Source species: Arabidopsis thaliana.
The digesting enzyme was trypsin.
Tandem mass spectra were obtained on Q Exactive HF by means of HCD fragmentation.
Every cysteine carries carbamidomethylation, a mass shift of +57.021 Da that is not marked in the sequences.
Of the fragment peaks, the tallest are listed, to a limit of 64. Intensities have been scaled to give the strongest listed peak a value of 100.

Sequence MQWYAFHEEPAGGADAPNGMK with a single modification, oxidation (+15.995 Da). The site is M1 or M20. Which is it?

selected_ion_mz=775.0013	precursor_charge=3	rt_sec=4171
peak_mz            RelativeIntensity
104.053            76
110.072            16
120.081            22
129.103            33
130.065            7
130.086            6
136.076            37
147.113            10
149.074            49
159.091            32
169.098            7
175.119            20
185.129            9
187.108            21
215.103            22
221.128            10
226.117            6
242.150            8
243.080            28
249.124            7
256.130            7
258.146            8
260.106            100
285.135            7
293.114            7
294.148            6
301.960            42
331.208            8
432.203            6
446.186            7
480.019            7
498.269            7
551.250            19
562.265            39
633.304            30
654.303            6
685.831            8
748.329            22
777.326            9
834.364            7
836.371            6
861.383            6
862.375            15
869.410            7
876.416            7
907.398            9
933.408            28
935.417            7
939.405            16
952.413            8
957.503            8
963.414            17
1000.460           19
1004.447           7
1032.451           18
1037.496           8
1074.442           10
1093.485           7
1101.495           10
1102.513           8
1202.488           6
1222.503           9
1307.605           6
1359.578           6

Modification site M20, peptide MQWYAFHEEPAGGADAPNGM[Oxidation]K. Fits M20, not M1: b2 at 260.106, y5 at 562.265 and y6 at 633.304.

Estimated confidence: confident
Peak assignments: immonium M (104.053), immonium H (110.072), immonium F (120.081), y1-H2O (129.103), y1-NH3 (130.086), immonium Y (136.076), y1 (147.113), immonium W (159.091), PA internal (169.098), PAG internal (226.117), b2-NH3 (243.080), b2 (260.106), FH internal (285.135), y2 (294.148), b3 (446.186), y5-CH4SO (498.269), y12++ (551.250), y5 (562.265), y6 (633.304), y7 (748.329), y10-CH4SO (869.410), y10 (933.408), y18++ (939.405), y11 (1004.447), y19++ (1032.451), y12-CH4SO (1037.496), y12 (1101.495), b9 (1222.503), y14 (1359.578)